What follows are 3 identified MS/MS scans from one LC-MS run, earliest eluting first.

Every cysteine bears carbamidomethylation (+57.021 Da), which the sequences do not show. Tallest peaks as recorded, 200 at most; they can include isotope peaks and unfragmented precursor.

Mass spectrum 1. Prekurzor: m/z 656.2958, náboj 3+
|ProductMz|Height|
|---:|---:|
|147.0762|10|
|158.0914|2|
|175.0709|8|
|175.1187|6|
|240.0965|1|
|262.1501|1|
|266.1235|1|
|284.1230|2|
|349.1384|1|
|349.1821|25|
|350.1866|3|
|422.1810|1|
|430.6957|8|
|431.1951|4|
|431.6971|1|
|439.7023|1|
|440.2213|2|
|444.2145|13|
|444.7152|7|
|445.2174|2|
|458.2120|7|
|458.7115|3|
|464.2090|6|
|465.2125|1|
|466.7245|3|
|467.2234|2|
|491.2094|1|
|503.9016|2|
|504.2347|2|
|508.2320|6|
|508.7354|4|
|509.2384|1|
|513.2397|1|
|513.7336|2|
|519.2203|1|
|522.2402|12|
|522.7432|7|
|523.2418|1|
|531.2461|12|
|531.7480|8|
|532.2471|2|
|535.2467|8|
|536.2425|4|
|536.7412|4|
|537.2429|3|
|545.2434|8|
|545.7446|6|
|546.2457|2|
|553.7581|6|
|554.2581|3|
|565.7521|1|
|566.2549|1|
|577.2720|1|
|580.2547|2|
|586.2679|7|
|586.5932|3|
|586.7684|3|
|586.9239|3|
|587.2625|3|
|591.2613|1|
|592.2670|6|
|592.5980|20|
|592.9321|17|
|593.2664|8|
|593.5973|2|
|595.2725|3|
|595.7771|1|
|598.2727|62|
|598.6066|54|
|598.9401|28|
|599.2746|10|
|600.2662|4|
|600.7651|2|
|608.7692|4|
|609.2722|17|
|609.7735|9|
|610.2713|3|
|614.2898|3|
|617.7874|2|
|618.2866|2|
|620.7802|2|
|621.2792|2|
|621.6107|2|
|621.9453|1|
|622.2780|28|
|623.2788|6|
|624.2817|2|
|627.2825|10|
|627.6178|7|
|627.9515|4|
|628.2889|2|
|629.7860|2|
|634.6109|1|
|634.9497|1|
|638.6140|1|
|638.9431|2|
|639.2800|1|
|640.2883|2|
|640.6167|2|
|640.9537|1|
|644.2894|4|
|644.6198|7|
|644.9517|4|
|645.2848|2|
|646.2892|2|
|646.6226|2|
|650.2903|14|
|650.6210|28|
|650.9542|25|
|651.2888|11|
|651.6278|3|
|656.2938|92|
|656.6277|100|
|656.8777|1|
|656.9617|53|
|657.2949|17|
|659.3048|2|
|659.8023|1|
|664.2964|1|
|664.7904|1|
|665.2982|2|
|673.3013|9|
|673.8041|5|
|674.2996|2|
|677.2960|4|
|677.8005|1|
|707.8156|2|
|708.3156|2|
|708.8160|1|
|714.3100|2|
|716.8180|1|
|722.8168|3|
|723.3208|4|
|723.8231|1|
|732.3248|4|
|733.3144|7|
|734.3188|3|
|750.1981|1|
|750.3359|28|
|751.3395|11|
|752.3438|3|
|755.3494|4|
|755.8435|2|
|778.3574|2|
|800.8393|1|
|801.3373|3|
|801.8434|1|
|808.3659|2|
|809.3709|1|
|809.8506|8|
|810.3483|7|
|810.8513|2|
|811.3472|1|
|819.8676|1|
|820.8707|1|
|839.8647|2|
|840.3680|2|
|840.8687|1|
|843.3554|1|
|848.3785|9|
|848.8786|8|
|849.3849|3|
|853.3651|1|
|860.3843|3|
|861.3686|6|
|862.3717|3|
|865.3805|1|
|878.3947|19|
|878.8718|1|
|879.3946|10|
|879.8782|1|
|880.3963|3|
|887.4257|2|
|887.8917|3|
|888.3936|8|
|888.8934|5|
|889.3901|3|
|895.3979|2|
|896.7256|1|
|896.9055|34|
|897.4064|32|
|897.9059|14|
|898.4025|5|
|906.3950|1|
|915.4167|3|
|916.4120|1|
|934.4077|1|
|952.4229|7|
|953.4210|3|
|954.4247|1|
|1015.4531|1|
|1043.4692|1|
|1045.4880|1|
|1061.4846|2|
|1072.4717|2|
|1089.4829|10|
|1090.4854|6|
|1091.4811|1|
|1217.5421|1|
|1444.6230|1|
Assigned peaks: 656.6277 is precursor+++ 13C; 656.2938 is precursor+++; 598.2727 is y(17)+++; 598.6066 is y(17)+++ 13C; 656.9617 is precursor+++ 13C2; 896.9055 is y(17)++; 897.4064 is y(17)++ 13C; 650.6210 is precursor-NH3+++; 622.2780 is y(6); 598.9401 is y(17)+++ 13C2; 750.3359 is y(7); 349.1821 is y(3); 650.9542 is precursor-NH3+++ 13C; 878.3947 is y(8); 657.2949 is precursor+++ 13C3; 609.2722 is b(12)++; 650.2903 is precursor-H2O+++; 897.9059 is y(17)++ 13C2; 651.2888 is precursor-NH3+++ 13C2; 751.3395 is y(7) 13C; 147.0762 is a(2); 599.2746 is y(17)+++ 13C3; 879.3946 is y(8) 13C; 1089.4829 is b(11); 627.2825 is y(18)+++; 673.3013 is b(13)++; 848.3785 is y(16)++; 609.7735 is b(12)++ 13C; 545.2434 is b(11)++; 430.6957 is y(8)-H2O++; 888.3936 is y(17)-NH3++; 175.0709 is b(2); 809.8506 is b(16)++; 848.8786 is y(16)++ 13C; 535.2467 is y(5); 627.6178 is y(18)+++ 13C; 733.3144 is y(7)-NH3; 952.4229 is b(10); 810.3483 is b(16)++ 13C; 623.2788 is y(6) 13C; 508.2320 is y(9)++; 861.3686 is y(8)-NH3; 175.1187 is y(1); 1090.4854 is b(11) 13C; 545.7446 is b(11)++ 13C; 464.2090 is y(4); 898.4025 is y(17)++ 13C3; 888.8934 is y(17)-NH3++ 13C; 673.8041 is b(13)++ 13C; 508.7354 is y(9)++ 13C; 677.2960 is y(13)++; 608.7692 is y(12)++; 536.2425 is b(11)-H2O++; 431.1951 is y(8)-H2O++ 13C; 732.3248 is y(7)-H2O; 755.3494 is y(14)++; 600.2662 is b(12)-H2O++; 536.7412 is b(11)-H2O++ 13C; 627.9515 is y(18)+++ 13C2; 350.1866 is y(3) 13C; 614.2898 is b(6); 610.2713 is b(12)++ 13C2; 953.4210 is b(10) 13C; 860.3843 is y(8)-H2O; 801.3373 is b(16)-NH3++; 651.6278 is precursor-NH3+++ 13C3; 734.3188 is y(7)-NH3 13C; 849.3849 is y(16)++ 13C2; 889.3901 is y(17)-NH3++ 13C2; 862.3717 is y(8)-NH3 13C; 752.3438 is y(7) 13C2; 880.3963 is y(8) 13C2; 537.2429 is b(11)-H2O++ 13C2; 839.8647 is y(16)-NH3++; 600.7651 is b(12)-H2O++ 13C; 810.8513 is b(16)++ 13C2; 1061.4846 is a(11); 895.3979 is b(9); 624.2817 is y(6) 13C2; 808.3659 is b(8); 158.0914 is y(1)-NH3; 546.2457 is b(11)++ 13C2; 628.2889 is y(18)+++ 13C3; 674.2996 is b(13)++ 13C2; 580.2547 is y(11)++; 284.1230 is internal PGE; 440.2213 is internal PGER; 840.3680 is y(16)-NH3++ 13C; 707.8156 is b(14)-H2O++; 1072.4717 is y(10); 708.3156 is b(14)-H2O++ 13C; 439.7023 is y(8)++; 266.1235 is internal HQ; 664.2964 is b(13)-H2O++; 819.8676 is y(15)++; 853.3651 is b(17)++; 509.2384 is y(9)++ 13C2; 1015.4531 is y(9); 677.8005 is y(13)++ 13C; 716.8180 is b(14)++; 431.6971 is y(8)-H2O++ 13C2; 840.8687 is y(16)-NH3++ 13C2; 1217.5421 is b(12); 800.8393 is b(16)-H2O++; 811.3472 is b(16)++ 13C3; 934.4077 is b(10)-H2O; 809.3709 is b(8) 13C; 262.1501 is y(2); 1091.4811 is b(11) 13C2; 954.4247 is b(10) 13C2; 708.8160 is b(14)-H2O++ 13C2; 801.8434 is b(16)-NH3++ 13C; 465.2125 is y(4) 13C
Assignment: SSPGERHGSGHQQSADSSR
Chance of being right: 0.99
Molecular formula: C75H119N31O32 | Protein match: Filaggrin (FLG, P20930) | Residues whose order the peaks leave open: none

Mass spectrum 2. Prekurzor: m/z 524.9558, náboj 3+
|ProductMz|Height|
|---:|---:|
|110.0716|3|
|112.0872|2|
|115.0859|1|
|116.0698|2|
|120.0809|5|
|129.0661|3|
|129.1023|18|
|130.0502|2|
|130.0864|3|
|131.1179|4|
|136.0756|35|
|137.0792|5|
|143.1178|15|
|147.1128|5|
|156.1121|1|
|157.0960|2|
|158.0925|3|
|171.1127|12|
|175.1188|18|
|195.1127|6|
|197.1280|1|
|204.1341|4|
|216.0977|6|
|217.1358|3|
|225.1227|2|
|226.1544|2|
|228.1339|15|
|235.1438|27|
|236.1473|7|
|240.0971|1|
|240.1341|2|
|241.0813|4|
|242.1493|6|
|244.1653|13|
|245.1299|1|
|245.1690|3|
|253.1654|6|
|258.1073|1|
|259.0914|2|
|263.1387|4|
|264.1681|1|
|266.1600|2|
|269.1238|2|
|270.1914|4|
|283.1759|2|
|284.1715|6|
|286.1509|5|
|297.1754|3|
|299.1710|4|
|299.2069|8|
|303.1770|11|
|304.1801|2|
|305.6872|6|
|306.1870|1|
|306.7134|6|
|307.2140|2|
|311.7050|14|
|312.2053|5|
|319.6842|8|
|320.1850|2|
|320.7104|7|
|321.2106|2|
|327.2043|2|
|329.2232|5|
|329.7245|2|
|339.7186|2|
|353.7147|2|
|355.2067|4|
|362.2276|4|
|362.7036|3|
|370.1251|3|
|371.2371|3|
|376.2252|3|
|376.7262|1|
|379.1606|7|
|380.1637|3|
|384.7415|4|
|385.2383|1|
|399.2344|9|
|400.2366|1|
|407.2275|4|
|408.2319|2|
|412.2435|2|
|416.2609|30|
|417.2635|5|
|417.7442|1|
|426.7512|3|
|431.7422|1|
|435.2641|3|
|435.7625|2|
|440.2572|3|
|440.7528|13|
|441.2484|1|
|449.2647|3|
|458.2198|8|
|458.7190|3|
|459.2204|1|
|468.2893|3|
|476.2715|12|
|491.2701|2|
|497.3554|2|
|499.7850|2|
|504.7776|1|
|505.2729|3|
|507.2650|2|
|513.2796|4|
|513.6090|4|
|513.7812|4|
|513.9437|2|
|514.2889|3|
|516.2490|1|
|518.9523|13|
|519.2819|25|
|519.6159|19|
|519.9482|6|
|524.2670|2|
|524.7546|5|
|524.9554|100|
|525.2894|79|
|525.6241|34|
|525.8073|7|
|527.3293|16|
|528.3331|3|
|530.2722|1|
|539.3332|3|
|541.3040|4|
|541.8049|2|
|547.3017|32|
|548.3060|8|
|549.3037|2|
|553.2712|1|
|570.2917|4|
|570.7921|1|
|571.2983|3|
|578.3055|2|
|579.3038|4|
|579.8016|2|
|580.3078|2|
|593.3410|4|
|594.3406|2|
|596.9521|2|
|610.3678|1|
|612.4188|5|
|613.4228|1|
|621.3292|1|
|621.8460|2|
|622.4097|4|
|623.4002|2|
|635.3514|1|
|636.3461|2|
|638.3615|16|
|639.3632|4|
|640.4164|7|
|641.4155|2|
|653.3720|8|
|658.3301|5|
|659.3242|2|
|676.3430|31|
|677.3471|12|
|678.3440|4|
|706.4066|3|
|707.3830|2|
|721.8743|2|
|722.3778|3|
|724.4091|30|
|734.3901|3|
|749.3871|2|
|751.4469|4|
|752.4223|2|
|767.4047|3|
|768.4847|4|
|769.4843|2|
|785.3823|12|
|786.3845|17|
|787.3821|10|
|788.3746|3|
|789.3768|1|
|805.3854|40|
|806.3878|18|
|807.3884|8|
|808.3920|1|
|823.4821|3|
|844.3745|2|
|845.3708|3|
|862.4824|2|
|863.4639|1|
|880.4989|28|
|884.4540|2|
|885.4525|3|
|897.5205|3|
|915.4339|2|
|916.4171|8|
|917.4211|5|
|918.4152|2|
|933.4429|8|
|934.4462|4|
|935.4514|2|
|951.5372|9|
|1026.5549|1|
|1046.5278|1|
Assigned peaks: 524.9554 is precursor+++; 525.2894 is precursor+++ 13C; 805.3854 is y(6); 525.6241 is precursor+++ 13C2; 547.3017 is y(4); 676.3430 is y(5); 416.2609 is y(3); 519.2819 is precursor-NH3+++; 519.6159 is precursor-NH3+++ 13C; 175.1188 is y(1); 806.3878 is y(6) 13C; 527.3293 is b(4); 311.7050 is b(5)-H2O++; 518.9523 is precursor-H2O+++; 440.7528 is b(7)-NH3++; 677.3471 is y(5) 13C; 303.1770 is y(2); 399.2344 is b(3); 548.3060 is y(4) 13C; 916.4171 is y(7)-NH3; 807.3884 is y(6) 13C2; 933.4429 is y(7); 458.2198 is y(7)-H2O++; 320.7104 is b(5)++; 640.4164 is b(5); 253.1654 is b(2)-NH3; 519.9482 is precursor-NH3+++ 13C2; 242.1493 is internal LQ; 417.2635 is y(3) 13C; 612.4188 is a(5); 917.4211 is y(7)-NH3 13C; 658.3301 is y(5)-H2O; 286.1509 is y(2)-NH3; 312.2053 is b(5)-H2O++ 13C; 751.4469 is b(6)-NH3; 513.7812 is b(8)++; 241.0813 is internal EE-H2O; 934.4462 is y(7) 13C; 622.4097 is b(5)-H2O; 270.1914 is b(2); 570.2917 is b(9)-H2O++; 579.3038 is b(9)++; 384.7415 is b(6)++; 505.2729 is b(8)-NH3++; 458.7190 is y(7)-H2O++ 13C; 449.2647 is b(7)++; 217.1358 is internal ML-CO; 528.3331 is b(4) 13C; 376.2252 is b(6)-NH3++; 158.0925 is y(1)-NH3; 722.3778 is y(11)-NH3++ 13C; 897.5205 is b(7); 440.2572 is b(7)-H2O++; 371.2371 is a(3); 721.8743 is y(11)-NH3++; 641.4155 is b(5) 13C; 112.0872 is immonium R-NH3; 659.3242 is y(5)-NH3; 321.2106 is b(5)++ 13C; 935.4514 is y(7) 13C2; 259.0914 is internal EE; 915.4339 is y(7)-H2O; 579.8016 is b(9)++ 13C; 580.3078 is b(9)++ 13C2; 304.1801 is y(2) 13C; 808.3920 is y(6) 13C3; 504.7776 is b(8)-H2O++; 400.2366 is b(3) 13C; 530.2722 is y(4)-NH3; 245.1299 is internal ML; 459.2204 is y(7)-H2O++ 13C2; 570.7921 is b(9)-H2O++ 13C; 1046.5278 is y(8); 376.7262 is b(6)-NH3++ 13C; 264.1681 is b(4)++; 1026.5549 is b(8); 613.4228 is a(5) 13C; 258.1073 is internal QE; 240.0971 is internal QE-H2O
Assignment: LREKLQEEMLQR
Chance of being right: 0.99
Molecular formula: C66H117N21O21S | Protein match: Vimentin (VIM, P08670) | Residues whose order the peaks leave open: L1-R2

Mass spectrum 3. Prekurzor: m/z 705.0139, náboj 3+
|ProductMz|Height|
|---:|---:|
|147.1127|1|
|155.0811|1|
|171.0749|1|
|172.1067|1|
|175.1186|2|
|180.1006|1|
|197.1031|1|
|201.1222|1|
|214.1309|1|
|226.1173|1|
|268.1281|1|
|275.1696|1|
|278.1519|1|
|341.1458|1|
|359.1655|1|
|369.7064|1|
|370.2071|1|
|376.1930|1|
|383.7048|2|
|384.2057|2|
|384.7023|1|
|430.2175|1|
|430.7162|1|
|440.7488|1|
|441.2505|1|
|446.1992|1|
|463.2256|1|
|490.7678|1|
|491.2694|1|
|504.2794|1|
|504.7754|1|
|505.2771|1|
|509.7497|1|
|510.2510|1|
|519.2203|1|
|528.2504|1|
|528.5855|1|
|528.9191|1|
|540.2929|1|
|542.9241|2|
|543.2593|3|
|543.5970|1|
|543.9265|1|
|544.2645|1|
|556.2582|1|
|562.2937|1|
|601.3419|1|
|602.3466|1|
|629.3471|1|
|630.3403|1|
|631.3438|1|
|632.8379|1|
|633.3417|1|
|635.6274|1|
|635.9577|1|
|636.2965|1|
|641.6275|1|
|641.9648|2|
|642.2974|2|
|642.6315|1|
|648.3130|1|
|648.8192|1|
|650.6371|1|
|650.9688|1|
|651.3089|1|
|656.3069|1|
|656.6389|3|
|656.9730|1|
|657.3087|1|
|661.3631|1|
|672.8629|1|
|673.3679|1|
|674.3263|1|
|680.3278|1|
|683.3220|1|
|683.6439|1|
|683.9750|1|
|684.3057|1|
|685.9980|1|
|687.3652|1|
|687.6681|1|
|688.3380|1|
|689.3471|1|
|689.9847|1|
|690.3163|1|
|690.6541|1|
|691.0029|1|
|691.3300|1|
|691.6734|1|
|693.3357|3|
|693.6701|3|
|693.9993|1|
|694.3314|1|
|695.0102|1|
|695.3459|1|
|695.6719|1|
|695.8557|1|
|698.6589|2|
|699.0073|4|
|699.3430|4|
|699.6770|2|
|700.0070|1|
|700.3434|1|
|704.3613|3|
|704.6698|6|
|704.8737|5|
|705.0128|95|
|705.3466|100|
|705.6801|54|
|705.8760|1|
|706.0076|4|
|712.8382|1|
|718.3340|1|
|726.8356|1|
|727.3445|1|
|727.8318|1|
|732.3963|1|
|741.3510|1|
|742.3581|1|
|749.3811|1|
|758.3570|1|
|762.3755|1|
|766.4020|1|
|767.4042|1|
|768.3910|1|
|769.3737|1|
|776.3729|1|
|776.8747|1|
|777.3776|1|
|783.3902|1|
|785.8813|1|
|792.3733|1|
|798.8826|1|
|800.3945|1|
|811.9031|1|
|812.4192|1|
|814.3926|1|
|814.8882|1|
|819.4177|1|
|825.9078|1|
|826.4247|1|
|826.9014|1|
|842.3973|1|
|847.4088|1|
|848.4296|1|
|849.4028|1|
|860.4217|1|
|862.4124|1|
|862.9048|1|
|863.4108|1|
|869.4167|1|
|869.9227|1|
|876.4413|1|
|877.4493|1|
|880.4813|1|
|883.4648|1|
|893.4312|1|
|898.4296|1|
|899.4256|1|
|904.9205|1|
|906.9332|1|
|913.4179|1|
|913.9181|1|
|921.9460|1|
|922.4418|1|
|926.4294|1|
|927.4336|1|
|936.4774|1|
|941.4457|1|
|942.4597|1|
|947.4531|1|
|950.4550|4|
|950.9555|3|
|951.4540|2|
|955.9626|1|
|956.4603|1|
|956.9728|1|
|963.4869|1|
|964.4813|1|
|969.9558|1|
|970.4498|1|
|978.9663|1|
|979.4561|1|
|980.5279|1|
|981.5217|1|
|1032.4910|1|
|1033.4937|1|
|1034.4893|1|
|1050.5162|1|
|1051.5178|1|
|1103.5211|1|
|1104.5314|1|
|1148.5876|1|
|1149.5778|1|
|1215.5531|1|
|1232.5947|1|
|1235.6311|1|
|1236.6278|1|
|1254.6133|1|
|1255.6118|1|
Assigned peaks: 705.3466 is precursor+++ 13C; 705.0128 is precursor+++; 705.6801 is precursor+++ 13C2; 699.0073 is precursor-H2O+++; 699.3430 is precursor-H2O+++ 13C; 950.4550 is y(22)++; 950.9555 is y(22)++ 13C; 699.6770 is precursor-H2O+++ 13C2; 175.1186 is y(1); 951.4540 is y(22)++ 13C2; 562.2937 is y(6); 776.3729 is b(18)++; 430.2175 is b(10)++; 197.1031 is b(2)-NH3; 463.2256 is y(5); 700.0070 is precursor-H2O+++ 13C3; 1254.6133 is y(14); 963.4869 is y(11); 661.3631 is y(7); 825.9078 is b(19)++; 776.8747 is b(18)++ 13C; 726.8356 is b(17)++; 214.1309 is b(2); 1050.5162 is y(12); 732.3963 is y(8); 1255.6118 is y(14) 13C; 921.9460 is y(21)++; 922.4418 is y(21)++ 13C; 969.9558 is b(23)++; 899.4256 is b(11)-NH3; 777.3776 is b(18)++ 13C2; 1051.5178 is y(12) 13C; 869.4167 is b(20)++; 446.1992 is y(5)-NH3; 376.1930 is y(4); 898.4296 is b(11)-H2O; 556.2582 is b(8); 430.7162 is b(10)++ 13C; 970.4498 is b(23)++ 13C; 893.4312 is y(20)++; 842.3973 is b(10)-NH3; 869.9227 is b(20)++ 13C; 941.4457 is y(22)-H2O++; 359.1655 is y(4)-NH3; 860.4217 is b(20)-H2O++
Assignment: GRGGGGGGFRGFSSGSAVVSGGSR
Chance of being right: 0.99
Molecular formula: C86H137N33O30 | Protein match: Keratin, type II cytoskeletal 2 epidermal (KRT2, P35908) | Residues whose order the peaks leave open: G1-R2, F9-R10, G11-F12, S14-S16, G21-S23

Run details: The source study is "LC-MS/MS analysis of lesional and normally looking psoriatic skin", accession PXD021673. Organism of origin: Homo sapiens. Recorded for this sample: material: healthy skin; clinical group: healthy volunteer. Protease: trypsin. The instrument was Q Exactive, and the fragmentation method was HCD.